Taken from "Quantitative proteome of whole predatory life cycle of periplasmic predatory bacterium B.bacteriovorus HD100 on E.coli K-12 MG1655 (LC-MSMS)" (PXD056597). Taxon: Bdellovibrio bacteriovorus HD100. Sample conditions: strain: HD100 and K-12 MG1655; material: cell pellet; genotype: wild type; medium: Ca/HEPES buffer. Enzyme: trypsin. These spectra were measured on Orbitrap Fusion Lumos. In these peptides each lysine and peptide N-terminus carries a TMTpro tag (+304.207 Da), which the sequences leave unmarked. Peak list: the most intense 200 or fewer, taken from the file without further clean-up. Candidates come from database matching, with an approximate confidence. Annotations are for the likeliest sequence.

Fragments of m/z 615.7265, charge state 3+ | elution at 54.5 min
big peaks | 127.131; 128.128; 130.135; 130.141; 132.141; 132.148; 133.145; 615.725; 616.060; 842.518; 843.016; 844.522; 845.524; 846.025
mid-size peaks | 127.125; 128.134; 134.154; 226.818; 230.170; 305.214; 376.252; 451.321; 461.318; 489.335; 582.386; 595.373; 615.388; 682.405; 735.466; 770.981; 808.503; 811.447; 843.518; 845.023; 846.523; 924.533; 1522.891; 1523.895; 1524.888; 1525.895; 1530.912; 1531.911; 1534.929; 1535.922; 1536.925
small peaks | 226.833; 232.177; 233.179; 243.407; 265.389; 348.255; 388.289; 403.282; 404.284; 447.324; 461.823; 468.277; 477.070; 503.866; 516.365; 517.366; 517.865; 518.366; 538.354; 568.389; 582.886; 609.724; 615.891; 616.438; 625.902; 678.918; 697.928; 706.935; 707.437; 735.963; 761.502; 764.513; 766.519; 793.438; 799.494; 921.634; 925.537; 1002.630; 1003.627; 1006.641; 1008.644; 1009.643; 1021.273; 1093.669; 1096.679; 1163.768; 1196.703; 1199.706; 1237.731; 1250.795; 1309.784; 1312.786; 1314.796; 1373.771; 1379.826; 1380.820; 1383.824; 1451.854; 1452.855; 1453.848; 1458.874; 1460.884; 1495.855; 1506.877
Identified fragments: 451.321 [y1 +K] | 538.354 [y2 +S] | 595.373 [y3 +G] | 682.405 [y4 +S] | 811.447 [y5 +E] | 924.533 [y6 +L] | 678.918 [y7++ +K] | 735.466 [y8++ +L] | 376.252 [b1 +A] | 489.335 [b2 +L] | 921.634 [b3 +K] | 461.318 [b3++] | 517.865 [b4++ +L] | 1163.768 [b5 +E] | 582.386 [b5++] | 1250.795 [b6 +S] | 625.902 [b6++] | 697.928 [b8++ +GS] | 793.438 [y5-H2O] | 348.255 [a1] | 609.724 [precursor-H2O+++] | 615.725 [precursor+++] | 305.214 [cleaved tag] | 127.125 [tag reporter] | 127.131 [tag reporter] | 128.128 [tag reporter] | 128.134 [tag reporter] | 130.135 [tag reporter] | 130.141 [tag reporter] | 132.141 [tag reporter] | 132.148 [tag reporter] | 133.145 [tag reporter] | 134.154 [tag reporter] | 461.823 [b3++ isotope] | 518.366 [b4++ isotope] | 582.886 [b5++ isotope] | 616.060 [precursor+++ isotope] | 735.963 [y8++ isotope] | 925.537 [y6 isotope]
Possible peptides:
#1 ALKLESGSK (firm)
Mods: only the fixed ones
Chemical formula: C64[13C]21H148N14[15N]6O23
Error: +1.3 ppm
Intensity explained: 56%
Bond coverage: 8 of 8
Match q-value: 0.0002
Residues whose order the peaks leave open: none